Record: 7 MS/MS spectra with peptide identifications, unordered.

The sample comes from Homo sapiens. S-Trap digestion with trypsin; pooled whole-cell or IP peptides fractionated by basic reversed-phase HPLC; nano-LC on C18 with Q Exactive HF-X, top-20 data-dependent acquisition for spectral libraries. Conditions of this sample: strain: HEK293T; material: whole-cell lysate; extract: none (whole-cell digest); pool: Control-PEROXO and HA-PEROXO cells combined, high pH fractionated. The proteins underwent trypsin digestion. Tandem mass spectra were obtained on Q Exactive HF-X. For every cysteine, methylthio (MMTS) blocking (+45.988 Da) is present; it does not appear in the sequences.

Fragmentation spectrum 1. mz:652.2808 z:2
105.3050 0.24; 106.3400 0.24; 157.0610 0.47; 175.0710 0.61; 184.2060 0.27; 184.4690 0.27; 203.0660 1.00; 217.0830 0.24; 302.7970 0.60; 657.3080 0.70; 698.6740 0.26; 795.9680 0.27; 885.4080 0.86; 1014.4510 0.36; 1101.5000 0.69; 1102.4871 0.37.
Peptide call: SDSEDICLFTK
Match confidence: fairly high
From protein: Ribosomal L1 domain-containing protein 1 (RSL1D1, O76021)
Measured neutral mass: 1302.547 Da
Peak labels: 657.3080 = y5 | 885.4080 = y7 | 1014.4510 = y8 | 1101.5000 = y9 | 203.0660 = b2 | 175.0710 = a2 | 217.0830 = int(SE)

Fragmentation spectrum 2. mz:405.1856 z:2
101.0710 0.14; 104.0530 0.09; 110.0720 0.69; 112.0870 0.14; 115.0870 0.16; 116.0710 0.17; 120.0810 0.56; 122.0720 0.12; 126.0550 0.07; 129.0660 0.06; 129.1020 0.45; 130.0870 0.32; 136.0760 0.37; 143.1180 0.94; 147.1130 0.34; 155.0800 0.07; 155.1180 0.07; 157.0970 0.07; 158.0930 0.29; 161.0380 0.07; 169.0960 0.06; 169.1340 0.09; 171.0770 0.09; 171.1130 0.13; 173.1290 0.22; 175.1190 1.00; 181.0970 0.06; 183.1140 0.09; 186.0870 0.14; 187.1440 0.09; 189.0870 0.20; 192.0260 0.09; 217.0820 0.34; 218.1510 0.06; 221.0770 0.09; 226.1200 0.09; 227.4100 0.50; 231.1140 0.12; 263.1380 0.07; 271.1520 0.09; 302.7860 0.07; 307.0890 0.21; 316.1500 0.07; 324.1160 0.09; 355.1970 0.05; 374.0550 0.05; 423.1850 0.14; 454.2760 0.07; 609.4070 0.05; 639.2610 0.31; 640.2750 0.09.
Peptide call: AVSEVCR
Match confidence: fairly high
From protein: RNA-binding protein RO60 (RO60, P10155)
Measured neutral mass: 808.357 Da
Peak labels: 175.1190 = y1 | 324.1160 = y2 | 423.1850 = y3 | 639.2610 = y5 | 171.1130 = b2 | 158.0930 = y1-NH3 | 307.0890 = y2-NH3 | 143.1180 = a2 | 316.1500 = int(VSE) | 112.0870 = immonium R-NH3

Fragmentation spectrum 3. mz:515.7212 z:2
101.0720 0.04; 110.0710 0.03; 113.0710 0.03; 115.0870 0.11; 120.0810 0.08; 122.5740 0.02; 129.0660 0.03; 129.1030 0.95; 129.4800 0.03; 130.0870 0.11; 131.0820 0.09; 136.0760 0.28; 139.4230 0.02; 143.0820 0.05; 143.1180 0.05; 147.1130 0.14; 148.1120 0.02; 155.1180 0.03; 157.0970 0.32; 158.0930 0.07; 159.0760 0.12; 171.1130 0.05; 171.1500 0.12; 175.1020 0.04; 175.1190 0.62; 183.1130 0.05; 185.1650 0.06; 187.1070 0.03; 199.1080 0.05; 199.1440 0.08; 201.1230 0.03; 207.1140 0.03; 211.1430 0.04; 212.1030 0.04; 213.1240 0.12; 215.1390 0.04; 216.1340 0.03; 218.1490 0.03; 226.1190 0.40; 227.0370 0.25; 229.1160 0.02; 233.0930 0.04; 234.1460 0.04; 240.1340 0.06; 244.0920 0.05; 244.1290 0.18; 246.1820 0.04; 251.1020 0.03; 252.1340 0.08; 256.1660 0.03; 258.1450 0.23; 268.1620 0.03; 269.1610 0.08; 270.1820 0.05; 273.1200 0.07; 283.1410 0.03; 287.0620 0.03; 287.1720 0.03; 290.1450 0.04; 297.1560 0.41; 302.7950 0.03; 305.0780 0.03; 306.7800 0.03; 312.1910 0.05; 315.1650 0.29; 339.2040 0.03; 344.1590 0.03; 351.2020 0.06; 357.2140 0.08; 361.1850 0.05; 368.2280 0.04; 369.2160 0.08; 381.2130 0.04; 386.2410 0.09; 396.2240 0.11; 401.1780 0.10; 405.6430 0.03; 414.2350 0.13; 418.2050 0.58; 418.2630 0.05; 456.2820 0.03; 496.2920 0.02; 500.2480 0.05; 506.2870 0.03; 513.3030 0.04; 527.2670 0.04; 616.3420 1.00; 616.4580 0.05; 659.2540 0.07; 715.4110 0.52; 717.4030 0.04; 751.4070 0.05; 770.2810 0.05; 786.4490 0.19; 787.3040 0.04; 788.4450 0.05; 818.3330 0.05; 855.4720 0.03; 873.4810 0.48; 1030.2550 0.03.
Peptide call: AATQCEFSK
Match confidence: fairly high
From protein: DCN1-like protein 1 (DCUN1D1, Q96GG9)
Measured neutral mass: 1029.428 Da
Peak labels: 147.1130 = y1 | 234.1460 = y2 | 381.2130 = y3 | 659.2540 = y5 | 787.3040 = y6 | 143.0820 = b2 | 244.1290 = b3 | 129.1030 = y1-H2O | 130.0870 = y1-NH3 | 770.2810 = y6-NH3 | 226.1190 = b3-H2O | 115.0870 = a2 | 216.1340 = a3 | 101.0720 = immonium Q | 120.0810 = immonium F

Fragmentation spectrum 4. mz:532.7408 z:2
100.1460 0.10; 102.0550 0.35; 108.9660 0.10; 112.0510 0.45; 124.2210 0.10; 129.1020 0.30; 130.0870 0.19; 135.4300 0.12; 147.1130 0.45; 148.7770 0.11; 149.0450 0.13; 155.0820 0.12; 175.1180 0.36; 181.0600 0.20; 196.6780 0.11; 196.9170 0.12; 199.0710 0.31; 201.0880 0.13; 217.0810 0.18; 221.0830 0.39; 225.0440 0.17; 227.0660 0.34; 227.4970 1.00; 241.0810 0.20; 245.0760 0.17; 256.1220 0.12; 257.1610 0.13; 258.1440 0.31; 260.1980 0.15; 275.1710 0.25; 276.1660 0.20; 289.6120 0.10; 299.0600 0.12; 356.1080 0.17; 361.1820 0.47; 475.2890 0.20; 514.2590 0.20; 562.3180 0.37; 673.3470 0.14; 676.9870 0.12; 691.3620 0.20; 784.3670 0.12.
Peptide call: EDEESSIQK
Match confidence: high
From protein: Chromodomain-helicase-DNA-binding protein 8 (CHD8, Q9HCK8)
Measured neutral mass: 1063.467 Da
Peak labels: 147.1130 = y1 | 275.1710 = y2 | 475.2890 = y4 | 562.3180 = y5 | 691.3620 = y6 | 245.0760 = b2 | 129.1020 = y1-H2O | 130.0870 = y1-NH3 | 257.1610 = y2-H2O | 258.1440 = y2-NH3 | 673.3470 = y6-H2O | 227.0660 = b2-H2O | 356.1080 = b3-H2O | 102.0550 = a1 | 217.0810 = a2

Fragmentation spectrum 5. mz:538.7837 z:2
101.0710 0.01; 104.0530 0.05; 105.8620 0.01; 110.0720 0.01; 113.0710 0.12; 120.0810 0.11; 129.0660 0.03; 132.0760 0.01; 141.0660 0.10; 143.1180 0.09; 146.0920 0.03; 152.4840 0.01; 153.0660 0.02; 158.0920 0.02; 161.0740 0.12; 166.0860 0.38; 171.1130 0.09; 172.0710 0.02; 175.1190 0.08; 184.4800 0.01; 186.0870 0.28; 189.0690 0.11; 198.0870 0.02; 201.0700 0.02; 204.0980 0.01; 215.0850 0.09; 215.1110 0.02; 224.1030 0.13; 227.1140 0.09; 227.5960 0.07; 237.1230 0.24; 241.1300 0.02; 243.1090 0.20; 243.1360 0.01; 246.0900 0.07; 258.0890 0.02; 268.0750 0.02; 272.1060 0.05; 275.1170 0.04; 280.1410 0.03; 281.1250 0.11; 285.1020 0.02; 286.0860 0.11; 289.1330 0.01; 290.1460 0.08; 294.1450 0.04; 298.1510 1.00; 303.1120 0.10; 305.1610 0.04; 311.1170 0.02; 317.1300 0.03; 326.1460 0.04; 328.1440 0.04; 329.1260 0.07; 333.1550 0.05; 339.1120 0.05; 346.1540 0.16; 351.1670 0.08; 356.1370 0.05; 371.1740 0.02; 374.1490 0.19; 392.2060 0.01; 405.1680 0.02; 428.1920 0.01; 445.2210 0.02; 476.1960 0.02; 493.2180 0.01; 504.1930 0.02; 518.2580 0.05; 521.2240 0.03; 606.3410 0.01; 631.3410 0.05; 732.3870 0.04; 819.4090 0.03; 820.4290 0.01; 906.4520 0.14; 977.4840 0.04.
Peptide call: VASSTLLDDR
Match confidence: fairly high
From protein: General vesicular transport factor p115 (USO1, O60763)
Measured neutral mass: 1075.553 Da
Peak labels: 175.1190 = y1 | 290.1460 = y2 | 405.1680 = y3 | 518.2580 = y4 | 631.3410 = y5 | 732.3870 = y6 | 906.4520 = y8 | 977.4840 = y9 | 171.1130 = b2 | 158.0920 = y1-NH3 | 445.2210 = y8-NH3²⁺ | 143.1180 = a2

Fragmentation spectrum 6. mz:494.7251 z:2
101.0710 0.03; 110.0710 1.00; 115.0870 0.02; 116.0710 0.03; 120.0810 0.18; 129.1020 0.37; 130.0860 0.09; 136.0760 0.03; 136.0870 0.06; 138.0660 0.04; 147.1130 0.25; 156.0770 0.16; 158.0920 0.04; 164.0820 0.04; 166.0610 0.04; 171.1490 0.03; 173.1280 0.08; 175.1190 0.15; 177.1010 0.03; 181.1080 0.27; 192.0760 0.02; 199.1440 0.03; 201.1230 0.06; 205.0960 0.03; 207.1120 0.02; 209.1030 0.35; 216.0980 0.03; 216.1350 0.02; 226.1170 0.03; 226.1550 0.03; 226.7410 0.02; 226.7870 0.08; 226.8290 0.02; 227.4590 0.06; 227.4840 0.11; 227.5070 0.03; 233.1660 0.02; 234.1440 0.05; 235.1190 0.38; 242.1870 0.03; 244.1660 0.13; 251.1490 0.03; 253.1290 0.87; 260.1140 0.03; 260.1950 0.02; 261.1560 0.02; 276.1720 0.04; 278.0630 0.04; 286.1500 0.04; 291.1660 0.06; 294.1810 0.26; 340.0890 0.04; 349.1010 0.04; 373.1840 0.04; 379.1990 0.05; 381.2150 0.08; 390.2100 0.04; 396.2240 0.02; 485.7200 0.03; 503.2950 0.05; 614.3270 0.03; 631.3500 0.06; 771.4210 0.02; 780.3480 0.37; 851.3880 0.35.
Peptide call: HACQLSQR
Match confidence: high
From protein: Pyridoxal-dependent decarboxylase domain-containing protein 1 (PDXDC1, Q6P996)
Measured neutral mass: 987.436 Da
Peak labels: 175.1190 = y1 | 390.2100 = y3 | 503.2950 = y4 | 631.3500 = y5 | 780.3480 = y6 | 851.3880 = y7 | 209.1030 = b2 | 158.0920 = y1-NH3 | 286.1500 = y2-NH3 | 373.1840 = y3-NH3 | 614.3270 = y5-NH3 | 340.0890 = b3-H2O | 181.1080 = a2 | 485.7200 = p-H2O²⁺ | 349.1010 = int(ACQ) | 101.0710 = immonium Q | 110.0710 = immonium H

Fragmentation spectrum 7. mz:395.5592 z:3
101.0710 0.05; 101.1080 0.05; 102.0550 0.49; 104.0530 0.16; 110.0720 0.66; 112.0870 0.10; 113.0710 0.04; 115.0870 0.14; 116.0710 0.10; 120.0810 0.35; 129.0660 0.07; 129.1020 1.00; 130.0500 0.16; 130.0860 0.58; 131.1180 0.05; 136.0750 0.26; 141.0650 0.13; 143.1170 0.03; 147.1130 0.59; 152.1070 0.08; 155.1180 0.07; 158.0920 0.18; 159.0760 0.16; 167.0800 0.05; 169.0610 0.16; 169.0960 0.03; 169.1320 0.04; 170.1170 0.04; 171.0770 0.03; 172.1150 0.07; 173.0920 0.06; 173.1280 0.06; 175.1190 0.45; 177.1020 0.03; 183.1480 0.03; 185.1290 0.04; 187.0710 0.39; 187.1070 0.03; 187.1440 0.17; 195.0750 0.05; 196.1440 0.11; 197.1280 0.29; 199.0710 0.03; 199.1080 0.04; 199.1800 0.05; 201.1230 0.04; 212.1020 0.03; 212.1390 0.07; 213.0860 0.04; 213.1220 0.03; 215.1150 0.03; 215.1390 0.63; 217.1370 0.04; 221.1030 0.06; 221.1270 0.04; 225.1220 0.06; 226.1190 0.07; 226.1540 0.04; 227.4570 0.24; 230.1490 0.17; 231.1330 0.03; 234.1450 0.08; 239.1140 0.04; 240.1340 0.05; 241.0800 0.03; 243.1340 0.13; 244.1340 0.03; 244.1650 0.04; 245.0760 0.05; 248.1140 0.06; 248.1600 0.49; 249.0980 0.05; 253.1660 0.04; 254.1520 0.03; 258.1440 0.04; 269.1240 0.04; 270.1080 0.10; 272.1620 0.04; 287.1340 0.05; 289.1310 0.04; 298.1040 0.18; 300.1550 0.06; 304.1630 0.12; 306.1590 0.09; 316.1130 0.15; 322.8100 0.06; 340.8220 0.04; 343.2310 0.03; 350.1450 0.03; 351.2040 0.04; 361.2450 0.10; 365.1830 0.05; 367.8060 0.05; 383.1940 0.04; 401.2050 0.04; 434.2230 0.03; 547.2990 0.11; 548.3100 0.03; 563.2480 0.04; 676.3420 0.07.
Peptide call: EENSLRIVPK
Match confidence: fairly high
From protein: FYVE, RhoGEF and PH domain-containing protein 6 (FGD6, Q6ZV73)
Measured neutral mass: 1183.656 Da
Peak labels: 147.1130 = y1 | 244.1650 = y2 | 343.2310 = y3 | 365.1830 = b6²⁺ | 129.1020 = y1-H2O | 130.0860 = y1-NH3 | 226.1540 = y2-H2O | 241.0800 = b2-H2O | 102.0550 = a1 | 101.1080 = immonium K | 112.0870 = immonium R-NH3